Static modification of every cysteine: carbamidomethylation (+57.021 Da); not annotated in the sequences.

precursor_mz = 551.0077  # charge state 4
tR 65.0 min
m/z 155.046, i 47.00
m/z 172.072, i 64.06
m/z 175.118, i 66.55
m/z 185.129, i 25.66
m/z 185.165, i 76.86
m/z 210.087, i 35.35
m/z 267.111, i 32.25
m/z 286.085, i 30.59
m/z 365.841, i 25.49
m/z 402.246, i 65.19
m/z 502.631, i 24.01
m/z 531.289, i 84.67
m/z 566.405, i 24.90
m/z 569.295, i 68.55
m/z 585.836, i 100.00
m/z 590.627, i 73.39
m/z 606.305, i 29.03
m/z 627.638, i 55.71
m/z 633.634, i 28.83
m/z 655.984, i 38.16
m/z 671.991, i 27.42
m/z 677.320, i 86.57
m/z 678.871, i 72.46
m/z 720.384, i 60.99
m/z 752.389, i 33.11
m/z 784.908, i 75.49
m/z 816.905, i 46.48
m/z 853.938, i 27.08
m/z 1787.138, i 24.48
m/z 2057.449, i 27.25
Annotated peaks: [(175.118, "y1 +R"), (402.246, "y3 +QV"), (531.289, "y4 +E"), (585.836, "y9 2+"), (678.871, "y11 2+ +GE"), (752.389, "y12 2+ +M[+15.9949]"), (816.905, "y13 2+ +E"), (590.627, "y14 3+ +H"), (633.634, "y15 3+ +E"), (677.320, "y16 3+ +M"), (172.072, "b2 +GN"), (720.384, "y12-CH4SO 2+"), (784.908, "y13-CH4SO 2+"), (155.046, "b2-NH3"), (286.085, "b3-NH3"), (267.111, "internal-EH")]
Match: GNMEHEM[+15.9949]GELRQELEQVR
Assignment confidence: 99%
Competing matches: nothing close
Elemental formula: C88H145N29O33S2 | Theoretical neutral mass: 2200.0001 Da | Matched intensity: 65% | Bonds covered: 10 of 17 | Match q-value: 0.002 | From protein: Uncharacterized protein (RvY_04649, A0A1D1V298) | Residues: 416-433 | Organism: Ramazzottius varieornatus | Measured neutral mass: 2200.002 Da | Order taken from the database: G1-N2, G8-E9, L10-L14, Q16-V17

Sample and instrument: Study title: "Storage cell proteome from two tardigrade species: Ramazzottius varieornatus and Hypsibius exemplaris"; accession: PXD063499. Species in the dataset: Ramazzottius varieornatus and Hypsibius exemplaris. Sample conditions: material: storage cells; treatment: starved 48 h. Digestion enzyme: trypsin. Measured on Orbitrap Exploris 480 (HCD).